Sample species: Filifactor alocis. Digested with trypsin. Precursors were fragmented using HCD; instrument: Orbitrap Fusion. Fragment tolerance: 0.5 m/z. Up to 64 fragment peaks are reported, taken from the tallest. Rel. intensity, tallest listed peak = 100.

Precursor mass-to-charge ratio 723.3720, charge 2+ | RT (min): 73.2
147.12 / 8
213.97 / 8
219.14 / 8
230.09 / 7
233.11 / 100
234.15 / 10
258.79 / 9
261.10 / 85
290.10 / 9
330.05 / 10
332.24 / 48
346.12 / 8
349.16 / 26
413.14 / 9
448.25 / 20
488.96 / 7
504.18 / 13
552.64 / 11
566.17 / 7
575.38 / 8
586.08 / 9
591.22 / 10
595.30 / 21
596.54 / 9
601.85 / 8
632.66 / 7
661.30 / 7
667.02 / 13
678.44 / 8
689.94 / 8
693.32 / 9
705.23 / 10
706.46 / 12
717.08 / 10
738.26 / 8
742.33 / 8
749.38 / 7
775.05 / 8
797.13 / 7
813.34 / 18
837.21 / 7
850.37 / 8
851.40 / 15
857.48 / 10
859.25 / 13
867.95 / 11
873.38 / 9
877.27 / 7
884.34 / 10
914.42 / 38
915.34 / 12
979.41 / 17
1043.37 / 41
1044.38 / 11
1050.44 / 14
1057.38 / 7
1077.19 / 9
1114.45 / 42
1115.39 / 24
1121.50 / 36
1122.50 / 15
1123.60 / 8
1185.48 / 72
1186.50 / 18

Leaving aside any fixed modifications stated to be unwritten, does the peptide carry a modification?
Yes. What should be reported: oxidation on M8.

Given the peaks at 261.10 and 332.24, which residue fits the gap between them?
Peak-to-peak difference 71.14; matches alanine (A), residue mass 71.04.

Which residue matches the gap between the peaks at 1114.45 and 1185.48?
The separation is 71.03, consistent with alanine (A) at residue mass 71.04.

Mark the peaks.
y1 at 147.12 | y3 at 349.16 | y4 at 448.25 | y5 at 595.30 | y6 at 742.33 | y7 at 813.34 | y8 at 914.42 | y9 at 1043.37 | y10 at 1114.45 | y11 at 1185.48 | y12^2+ at 667.02 | b2 at 261.10 | b3 at 332.24 | b8 at 851.40 | y2-H2O at 230.09 | a2 at 233.11 | a5 at 504.18 | y8 M+1 at 915.34 | y9 M+1 at 1044.38 | y10 M+1 at 1115.39 | y11 M+1 at 1186.50

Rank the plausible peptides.
LFAAETAM(+15.99)FVTTK
Estimated confidence: 99%

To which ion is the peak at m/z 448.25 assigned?
m/z 448.25 represents y4, namely the last 4 residues (VTTK), charge 1+.